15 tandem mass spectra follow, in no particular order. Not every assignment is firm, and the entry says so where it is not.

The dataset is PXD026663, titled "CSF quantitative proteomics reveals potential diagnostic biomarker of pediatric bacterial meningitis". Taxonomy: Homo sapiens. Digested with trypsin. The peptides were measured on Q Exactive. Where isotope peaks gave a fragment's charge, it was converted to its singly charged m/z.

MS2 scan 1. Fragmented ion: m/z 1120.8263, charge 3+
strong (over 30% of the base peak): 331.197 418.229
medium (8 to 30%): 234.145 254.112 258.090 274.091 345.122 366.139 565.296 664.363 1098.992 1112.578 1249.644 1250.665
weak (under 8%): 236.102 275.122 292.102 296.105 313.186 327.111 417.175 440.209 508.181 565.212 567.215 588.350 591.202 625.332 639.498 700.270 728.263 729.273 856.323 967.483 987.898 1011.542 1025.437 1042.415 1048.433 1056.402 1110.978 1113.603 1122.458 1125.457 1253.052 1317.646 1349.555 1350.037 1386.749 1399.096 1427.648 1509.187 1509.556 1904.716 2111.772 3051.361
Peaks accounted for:
y2	234.145
internal-PC(+57.02)	258.090
internal-HH	275.122
y3-H2O	313.186
b3-H2O	327.111
y3	331.197
b3	345.122
y4	418.229
b4	508.181
b5	565.212
y5	565.296
y11^2	625.332
y6	664.363
a6	700.270
b6	728.263
b7	856.323
b16^2	987.898
y9	1011.542
b8	1042.415
b17^2	1056.402
y10	1112.578
y11	1249.644
y21^2	1253.052
Top hit: SPC(+57.02)YGYQWVSEEHEEAHHTAYLVFSPSK, carrying a sodium ion in place of a proton (+21.982 Da) at an undetermined site
Confidence in the match: good, 90%

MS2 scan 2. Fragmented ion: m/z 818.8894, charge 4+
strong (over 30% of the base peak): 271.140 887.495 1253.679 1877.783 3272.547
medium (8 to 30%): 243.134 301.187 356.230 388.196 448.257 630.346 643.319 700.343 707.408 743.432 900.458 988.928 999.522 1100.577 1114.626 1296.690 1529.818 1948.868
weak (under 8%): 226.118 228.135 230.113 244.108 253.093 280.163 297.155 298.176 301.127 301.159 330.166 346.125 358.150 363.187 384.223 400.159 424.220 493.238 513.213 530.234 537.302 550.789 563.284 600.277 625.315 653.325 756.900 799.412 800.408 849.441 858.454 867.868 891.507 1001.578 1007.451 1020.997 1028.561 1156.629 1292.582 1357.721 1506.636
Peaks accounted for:
b2	243.134
internal-PVT-H2O	280.163
internal-PVT	298.176
y3	301.187
b3	330.166
internal-ESE	346.125
internal-HDF	400.159
y4	448.257
y10^2	550.789
y5	563.284
y6	700.343
y7	799.412
y8	900.458
b18^2	988.928
y9	999.522
y19^2	1020.997
y10	1100.577
y12	1296.690
b13	1506.636
b17	1877.783
parent	3272.547
Top hit: LESEETMVLEAHDAQGDVPVTVTVHDFPGK with a sodium ion in place of a proton (+21.982 Da); the site is not settled
Confidence in the match: tentative, 40%
Next best: another sequence or form - tentative, 60%

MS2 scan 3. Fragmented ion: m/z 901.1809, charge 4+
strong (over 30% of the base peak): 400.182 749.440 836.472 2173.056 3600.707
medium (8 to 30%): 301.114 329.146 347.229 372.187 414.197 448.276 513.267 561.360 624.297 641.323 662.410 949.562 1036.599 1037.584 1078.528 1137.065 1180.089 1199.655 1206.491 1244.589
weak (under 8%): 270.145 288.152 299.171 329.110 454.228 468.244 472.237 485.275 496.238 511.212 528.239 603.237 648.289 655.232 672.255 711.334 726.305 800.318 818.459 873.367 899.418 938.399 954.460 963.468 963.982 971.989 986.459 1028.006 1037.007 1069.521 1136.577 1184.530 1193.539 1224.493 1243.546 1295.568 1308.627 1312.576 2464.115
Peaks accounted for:
internal-NAL	299.171
internal-DNA	301.114
b3	329.146
y3	347.229
a4	372.187
b4	400.182
internal-DNAL	414.197
y4	448.276
a5	485.275
b5-NH3	496.238
b5	513.267
y5	561.360
b6-NH3	624.297
b6	641.323
y6	662.410
b7-NH3	711.334
y7	749.440
y8-H2O	818.459
y8	836.472
b9	899.418
y9	949.562
y18-NH3^2	963.468
y18^2	971.989
b10	986.459
y19-NH3^2	1028.006
y10	1036.599
y20-NH3^2	1078.528
y21^2	1136.577
y22^2	1180.089
y11	1199.655
b12	1243.546
y23^2	1244.589
y24^2	1308.627
b13-H2O	1312.576
y20	2173.056
Top hit: VDNALQSGNSQESVTEQD(-18.01)SKDSTYSLSSTLTLSK
Confidence in the match: speculative, 25%
Next best: VDNALQSGNSQESVTEQDSKD(-18.01)STYSLSSTLTLSK - speculative, 25%; VDNALQSGNSQESVTEQDSKDST(-18.01)YSLSSTLTLSK - speculative, 15%; VDNALQSGNSQESVTEQDSKDS(-18.01)TYSLSSTLTLSK - speculative, 5%; another sequence or form - speculative, 30%

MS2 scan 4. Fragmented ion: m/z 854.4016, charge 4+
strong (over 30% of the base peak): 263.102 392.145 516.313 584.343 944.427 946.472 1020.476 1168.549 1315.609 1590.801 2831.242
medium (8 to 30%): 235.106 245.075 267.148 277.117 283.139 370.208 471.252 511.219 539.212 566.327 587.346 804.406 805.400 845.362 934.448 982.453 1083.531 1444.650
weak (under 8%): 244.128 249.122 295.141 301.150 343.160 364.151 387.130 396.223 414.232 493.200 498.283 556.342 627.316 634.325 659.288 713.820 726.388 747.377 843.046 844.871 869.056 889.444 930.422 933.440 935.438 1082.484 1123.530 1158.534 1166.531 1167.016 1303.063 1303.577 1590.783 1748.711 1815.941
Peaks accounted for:
internal-GDK	301.150
b4	343.160
internal-PEC(+57.02)	387.130
internal-GDKL	414.232
b5	471.252
y4	498.283
a6	556.342
b6-H2O	566.327
b6	584.343
y5	627.316
y11^2	634.325
y6	726.388
y13^2	747.377
y23^3	869.056
y7	889.444
y25^3	944.427
y8	946.472
b10-NH3	1082.484
y9	1083.531
y21^2	1158.534
b22^2	1166.531
y23^2	1303.063
y14	1590.801
y16	1815.941
y25	2831.242
Top hit: AVGDKLPEC(+57.02)EAD(-18.01)DGC(+57.02)PKPPEIAHGYVEHSVR
Confidence in the match: tentative, 40%
Next best: AVGDKLPEC(+57.02)EADD(-18.01)GC(+57.02)PKPPEIAHGYVEHSVR - tentative, 40%; another sequence or form - speculative, 20%

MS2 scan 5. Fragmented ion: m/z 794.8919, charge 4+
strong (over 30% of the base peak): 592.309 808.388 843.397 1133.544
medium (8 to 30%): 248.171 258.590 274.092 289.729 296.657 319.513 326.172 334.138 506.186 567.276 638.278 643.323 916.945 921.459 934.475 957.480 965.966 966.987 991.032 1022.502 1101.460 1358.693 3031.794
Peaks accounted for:
y5^2	296.657
internal-IPD	326.172
internal-FQDD	506.186
y10^2	567.276
y5	592.309
y7	808.388
y16-H2O^2	916.945
y8	921.459
b16^2	965.966
b17^2	1022.502
y10	1133.544
Top hit: KKEVYM(+15.99)PSSIFQDDFVIPDISEPGTW(+3.99)K
Confidence in the match: speculative, 30%
Next best: KKEVYMP(+15.99)SSIFQDDFVIPDISEPGTW(+3.99)K - speculative, 10%; another sequence or form - tentative, 60%

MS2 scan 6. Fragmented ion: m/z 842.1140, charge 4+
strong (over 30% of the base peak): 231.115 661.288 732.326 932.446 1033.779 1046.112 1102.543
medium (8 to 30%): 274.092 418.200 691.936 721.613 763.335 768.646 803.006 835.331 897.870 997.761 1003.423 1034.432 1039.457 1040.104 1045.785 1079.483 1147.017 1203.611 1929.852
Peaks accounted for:
b2	231.115
y3	418.200
y5	661.288
b17^3	721.613
y6	732.326
b14^2	897.870
y8	932.446
y26^3	1045.785
y10	1102.543
y20^2	1147.017
y11	1203.611
Top hit: MVQEQC(+57.02)C(+57.02)HSQLEELHC(+57.02)ATGISLANEQDR, carrying a sodium ion in place of a proton (+21.982 Da) at an undetermined site
Confidence in the match: tentative, 40%
Next best: another sequence or form - tentative, 60%

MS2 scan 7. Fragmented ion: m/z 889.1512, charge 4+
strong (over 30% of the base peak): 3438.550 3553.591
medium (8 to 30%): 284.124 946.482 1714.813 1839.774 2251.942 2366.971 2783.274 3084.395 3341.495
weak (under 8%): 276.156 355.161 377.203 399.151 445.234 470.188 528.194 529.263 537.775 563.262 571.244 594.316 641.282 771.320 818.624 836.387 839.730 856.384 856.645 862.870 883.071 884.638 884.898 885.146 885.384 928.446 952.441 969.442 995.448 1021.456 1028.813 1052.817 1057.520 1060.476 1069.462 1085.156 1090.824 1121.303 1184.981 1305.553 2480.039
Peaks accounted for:
y2	276.156
b3	284.124
internal-PADA	355.161
y3	377.203
b4	399.151
y8^2	445.234
b5	470.188
internal-PGEED	528.194
y10-NH3^2	529.263
y10^2	537.775
y5	563.262
b17^3	571.244
y11^2	594.316
internal-PGEEDI	641.282
b8	771.320
y25^3	839.730
parent-NH3^4	884.898
parent-NH3^4 M+1	885.146
y9	946.482
b31^3	1021.456
y30^3	1028.813
y10-NH3	1057.520
y32^3	1090.824
y16	1714.813
b19	1839.774
b23	2251.942
b24	2366.971
b25	2480.039
y27	2783.274
y30	3084.395
y33	3341.495
y34	3438.550
parent	3553.591
Top hit: DPADASE(+14.02)AHESSSRGEAGAPGEEDIQGPTKADTEK
Confidence in the match: fair, 65%
Next best: DPADASEAHESSSR(+14.02)GEAGAPGEEDIQGPTKADTEK - speculative, 5%; DPADASEAHE(+14.02)SSSRGEAGAPGEEDIQGPTKADTEK - speculative, 5%; DPADASEAHESSSRGE(+14.02)AGAPGEEDIQGPTKADTEK - speculative, 5%; another sequence or form - speculative, 20%

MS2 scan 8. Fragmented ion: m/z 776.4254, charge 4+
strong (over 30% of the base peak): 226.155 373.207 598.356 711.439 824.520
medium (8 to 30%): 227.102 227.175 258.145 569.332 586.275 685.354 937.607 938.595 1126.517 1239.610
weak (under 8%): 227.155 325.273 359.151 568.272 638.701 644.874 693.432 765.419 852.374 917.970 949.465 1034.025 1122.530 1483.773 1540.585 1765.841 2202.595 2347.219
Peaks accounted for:
internal-PK	226.155
internal-PE	227.102
internal-LI	227.175
y2-H2O	258.145
y3	373.207
b6-H2O	568.272
b6	586.275
y5	598.356
b7	685.354
y6-H2O	693.432
y6	711.439
y7	824.520
b17^2	917.970
y8	937.607
b9	949.465
b19^2	1034.025
Top hit: VAEGTQVLELPFKGDDITMVLILPKPEK and a sodium ion in place of a proton (+21.982 Da), position not fixed by the fragments
Confidence in the match: tentative, 40%
Next best: another sequence or form - tentative, 60%

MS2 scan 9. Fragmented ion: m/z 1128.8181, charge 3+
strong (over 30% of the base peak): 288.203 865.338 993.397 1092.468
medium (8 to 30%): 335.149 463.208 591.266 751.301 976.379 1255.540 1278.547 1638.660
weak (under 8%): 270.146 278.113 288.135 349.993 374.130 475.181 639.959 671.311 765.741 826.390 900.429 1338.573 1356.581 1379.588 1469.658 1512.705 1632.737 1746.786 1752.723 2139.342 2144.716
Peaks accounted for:
b3-H2O	270.146
internal-YN	278.113
internal-TW	288.135
y2	335.149
internal-NSGD	374.130
y3	463.208
y4	591.266
b6-H2O	671.311
y5	751.301
b7	826.390
y6	865.338
y7-NH3	976.379
y7	993.397
y8	1092.468
b11	1255.540
y9	1278.547
b12-H2O	1338.573
b12	1356.581
y10	1379.588
b13	1469.658
b14	1632.737
y13	1638.660
b15	1746.786
y14	1752.723
Top hit: LSSQC(+57.02)LHQN(+0.98)GETLYNSGDTWVQNC(+57.02)QQC(+57.02)R
Confidence in the match: good, 90%
Next best: LSSQC(+57.02)LHQ(+0.98)NGETLYNSGDTWVQNC(+57.02)QQC(+57.02)R - speculative, 5%
Mass error: -0.9 ppm

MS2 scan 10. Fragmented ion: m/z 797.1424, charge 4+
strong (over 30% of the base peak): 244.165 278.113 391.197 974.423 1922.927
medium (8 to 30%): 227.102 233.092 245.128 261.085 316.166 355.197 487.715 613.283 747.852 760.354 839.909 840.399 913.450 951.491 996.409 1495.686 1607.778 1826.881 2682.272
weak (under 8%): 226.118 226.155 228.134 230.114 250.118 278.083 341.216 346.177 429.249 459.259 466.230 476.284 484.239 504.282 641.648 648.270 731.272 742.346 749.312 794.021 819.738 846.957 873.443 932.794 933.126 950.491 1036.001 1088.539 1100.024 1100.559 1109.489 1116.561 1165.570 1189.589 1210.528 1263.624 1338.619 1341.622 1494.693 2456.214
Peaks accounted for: no assignments
Top hit: no peptide assigned

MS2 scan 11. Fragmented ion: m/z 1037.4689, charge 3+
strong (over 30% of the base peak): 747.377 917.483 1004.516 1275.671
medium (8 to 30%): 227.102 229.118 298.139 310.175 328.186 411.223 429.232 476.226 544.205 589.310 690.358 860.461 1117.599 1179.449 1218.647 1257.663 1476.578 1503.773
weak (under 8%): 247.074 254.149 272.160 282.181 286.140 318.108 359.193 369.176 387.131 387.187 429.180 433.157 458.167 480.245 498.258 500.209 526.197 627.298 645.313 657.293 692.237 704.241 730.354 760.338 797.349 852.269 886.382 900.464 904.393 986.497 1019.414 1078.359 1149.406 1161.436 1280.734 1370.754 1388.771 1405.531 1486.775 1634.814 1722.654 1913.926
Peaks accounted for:
internal-PE	227.102
b2	229.118
internal-MD	247.074
internal-LGT-H2O	254.149
internal-LGT	272.160
internal-DLG	286.140
internal-PEA	298.139
b3-H2O	310.175
b3	328.186
internal-GTLS	359.193
internal-GTLD(-18.01)	369.176
internal-C(+57.02)PE	387.131
internal-DLGT	387.187
b4-H2O	411.223
internal-PEAM	429.180
b4	429.232
internal-TSED	433.157
internal-C(+57.02)PEA	458.167
y4	476.226
b5-H2O	498.258
internal-PEAMD	544.205
y5	589.310
b6-H2O	627.298
b6	645.313
internal-PEAMDL	657.293
y6	690.358
y7-NH3	730.354
y7	747.377
b7	760.338
y8	860.461
b9-H2O	886.382
y9-NH3	900.464
b9	904.393
y9	917.483
y10-H2O	986.497
y10	1004.516
b10	1019.414
y11	1117.599
b11-H2O	1161.436
b11	1179.449
y12	1218.647
y13-H2O	1257.663
y13	1275.671
y14-H2O	1370.754
b13	1405.531
b14	1476.578
y15	1503.773
y16	1634.814
b16	1722.654
y19-H2O	1913.926
Top hit: EVVTSEDGSDC(+57.02)PEAMDLGTLSGIGTLD(-18.01)GFR
Confidence in the match: good, 85%
Next best: another sequence or form - speculative, 15%
Mass error: -0.2 ppm | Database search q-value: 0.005

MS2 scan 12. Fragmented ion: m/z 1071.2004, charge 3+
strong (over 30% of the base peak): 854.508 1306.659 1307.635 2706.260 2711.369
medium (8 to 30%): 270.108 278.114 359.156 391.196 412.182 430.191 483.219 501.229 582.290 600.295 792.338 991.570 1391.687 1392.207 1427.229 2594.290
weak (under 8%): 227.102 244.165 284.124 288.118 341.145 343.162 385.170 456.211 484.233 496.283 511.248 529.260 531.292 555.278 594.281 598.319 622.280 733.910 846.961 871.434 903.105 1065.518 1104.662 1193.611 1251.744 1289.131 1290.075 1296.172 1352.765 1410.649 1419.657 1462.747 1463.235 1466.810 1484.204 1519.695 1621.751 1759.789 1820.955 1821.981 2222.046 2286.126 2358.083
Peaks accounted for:
internal-PE	227.102
b3-H2O	270.108
b3	288.118
b4-H2O	341.145
internal-EAAA	343.162
b4	359.156
b5-H2O	412.182
b5	430.191
b6-H2O	483.219
y8^2	496.283
b6	501.229
y4	531.292
b7-H2O	582.290
b7	600.295
y12^2	733.910
y14^2	846.961
y7	854.508
y8	991.570
parent-NH3^3	1065.518
y9	1104.662
y20^2	1193.611
y10	1251.744
y22^2	1306.659
y11	1352.765
y24^2	1391.687
y25^2	1427.229
y26^2	1462.747
y12	1466.810
b15	1519.695
y15	1820.955
b22	2358.083
y22-H2O	2594.290
y23	2711.369
Top hit: GTEAAAVPEVELSDQPENTFLHPIIQIDR and a sodium ion in place of a proton (+21.982 Da), position not fixed by the fragments
Confidence in the match: good, 90%

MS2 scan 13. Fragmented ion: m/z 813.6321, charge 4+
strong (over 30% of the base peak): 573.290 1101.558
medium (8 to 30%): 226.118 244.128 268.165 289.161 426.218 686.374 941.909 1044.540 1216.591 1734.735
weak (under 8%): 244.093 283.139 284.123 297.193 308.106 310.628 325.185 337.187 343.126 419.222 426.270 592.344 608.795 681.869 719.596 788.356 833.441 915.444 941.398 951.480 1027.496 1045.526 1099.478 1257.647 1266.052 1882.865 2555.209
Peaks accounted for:
b3-H2O	226.118
internal-NE	244.093
b3	244.128
internal-GPI	268.165
y2	289.161
internal-FC(+57.02)	308.106
b4-H2O	325.185
y3	426.218
y4	573.290
b7-H2O	592.344
y10^2	608.795
y5	686.374
y6	833.441
y15^2	941.398
y8-NH3	1027.496
y8	1044.540
y9	1101.558
y10	1216.591
b14	1257.647
y14	1734.735
Top hit: GVSVGPILSSSASDIFC(+57.02)DNEN(+0.98)GPNFLFHNR
Confidence in the match: good, 90%
Mass error: +0.1 ppm | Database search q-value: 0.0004

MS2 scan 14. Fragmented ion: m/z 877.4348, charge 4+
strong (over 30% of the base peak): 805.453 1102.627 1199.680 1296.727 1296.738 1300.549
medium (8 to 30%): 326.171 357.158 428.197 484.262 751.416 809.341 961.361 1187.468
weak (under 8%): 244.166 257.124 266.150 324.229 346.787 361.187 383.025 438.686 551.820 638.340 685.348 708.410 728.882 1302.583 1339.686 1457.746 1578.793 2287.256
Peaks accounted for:
internal-PII	324.229
internal-PVC(+57.02)	357.158
internal-PVC(+57.02)A	428.197
internal-PIIC(+57.02)	484.262
y10^2	551.820
y6	708.410
y13^2	728.882
y7	805.453
b8	961.361
y10	1102.627
b10	1187.468
y11	1199.680
y12	1296.727
b11	1300.549
Top hit: C(+39.99)TEEGKWSPELPVC(+57.02)APIIC(+57.02)PPPSIPTFATLR
Confidence in the match: speculative, 35%
Next best: another sequence or form - fair, 65%

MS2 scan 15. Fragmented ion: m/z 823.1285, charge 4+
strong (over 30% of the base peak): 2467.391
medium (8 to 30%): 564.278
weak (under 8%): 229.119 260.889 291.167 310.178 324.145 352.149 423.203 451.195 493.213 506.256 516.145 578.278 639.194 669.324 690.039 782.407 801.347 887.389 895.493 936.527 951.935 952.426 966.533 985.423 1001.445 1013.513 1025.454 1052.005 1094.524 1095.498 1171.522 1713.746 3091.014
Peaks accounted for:
y3	291.167
b9-H2O^2	493.213
y5	506.256
y6	669.324
y7	782.407
y15^2	887.389
y8	895.493
y16^2	951.935
y9	966.533
b9-H2O	985.423
y17^2	1001.445
y19^2	1094.524
b11-H2O	1171.522
Top hit: SPHWGSTYSVSVVETDYDQYALLYSQGSK with a sodium ion in place of a proton (+21.982 Da) (unlocalised)
Confidence in the match: tentative, 40%
Next best: another sequence or form - tentative, 60%